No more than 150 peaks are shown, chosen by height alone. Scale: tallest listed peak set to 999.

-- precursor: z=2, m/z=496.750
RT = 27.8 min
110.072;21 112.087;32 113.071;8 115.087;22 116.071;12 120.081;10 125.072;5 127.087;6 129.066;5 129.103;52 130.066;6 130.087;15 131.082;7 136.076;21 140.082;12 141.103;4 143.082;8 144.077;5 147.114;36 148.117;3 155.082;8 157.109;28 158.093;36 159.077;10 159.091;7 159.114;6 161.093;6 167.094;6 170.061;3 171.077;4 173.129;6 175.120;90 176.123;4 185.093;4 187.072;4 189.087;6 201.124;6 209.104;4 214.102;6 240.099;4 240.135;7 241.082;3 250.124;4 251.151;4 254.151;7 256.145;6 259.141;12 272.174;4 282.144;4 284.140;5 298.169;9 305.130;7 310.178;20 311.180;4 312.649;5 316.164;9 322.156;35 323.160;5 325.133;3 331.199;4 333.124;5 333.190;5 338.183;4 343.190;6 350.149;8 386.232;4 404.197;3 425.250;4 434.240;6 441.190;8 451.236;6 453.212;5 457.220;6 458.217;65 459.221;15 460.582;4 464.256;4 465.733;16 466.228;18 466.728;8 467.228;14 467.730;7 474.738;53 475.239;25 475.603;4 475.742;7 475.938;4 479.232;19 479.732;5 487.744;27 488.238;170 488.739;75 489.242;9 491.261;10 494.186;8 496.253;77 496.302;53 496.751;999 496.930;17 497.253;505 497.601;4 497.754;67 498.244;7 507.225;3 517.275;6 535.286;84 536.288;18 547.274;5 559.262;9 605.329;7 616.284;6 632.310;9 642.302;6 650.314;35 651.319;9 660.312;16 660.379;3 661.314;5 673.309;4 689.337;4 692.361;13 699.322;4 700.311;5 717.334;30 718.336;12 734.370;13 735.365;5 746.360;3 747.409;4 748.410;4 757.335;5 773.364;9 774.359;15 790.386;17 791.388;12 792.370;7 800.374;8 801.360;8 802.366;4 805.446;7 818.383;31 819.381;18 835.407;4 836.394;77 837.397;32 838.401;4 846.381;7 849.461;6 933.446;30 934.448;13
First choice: RWDTTGTR
Probability: 0.99
Also possible: n/a
Modifications: none
Theoretical neutral mass: 991.4835 Da
Fragment annotation:
y1: 175.120
y3: 333.190
y4: 434.240
y5: 535.286
y6: 650.314
y7: 836.394
b2: 343.190
b3: 458.217
b4: 559.262
b5: 660.312
b6: 717.334
b7: 818.383
y1-H2O: 157.109
y1-NH3: 158.093
y2-NH3: 259.141
y3-NH3: 316.164
y5-H2O: 517.275
b3-NH3: 441.190
b5-H2O: 642.302
b6-H2O: 699.322
b6-NH3: 700.311
b7-H2O: 800.374
b7-NH3: 801.360
a6: 689.337
a7: 790.386
precursor-H2O++: 487.744
precursor-NH3++: 488.238
precursor++: 496.751
internal TG-CO: 131.082
internal TG: 159.077
Imm-R-NH3: 112.087
Imm-W: 159.091
y1 isotope: 176.123
b3 isotope: 459.221
precursor-NH3++ isotope: 488.739
precursor-NH3++ 2nd isotope: 489.242
precursor++ isotope: 497.253
precursor++ 2nd isotope: 497.754
y5 isotope: 536.288
y6 isotope: 651.319
b5 isotope: 661.314
b6 isotope: 718.336
a7 isotope: 791.388
b7-NH3 isotope: 802.366
b7 isotope: 819.381
y7 isotope: 837.397
y7 2nd isotope: 838.401

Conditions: Enzyme used for proteolysis: trypsin. Acquisition details: instrument Orbitrap Fusion, fragmentation HCD.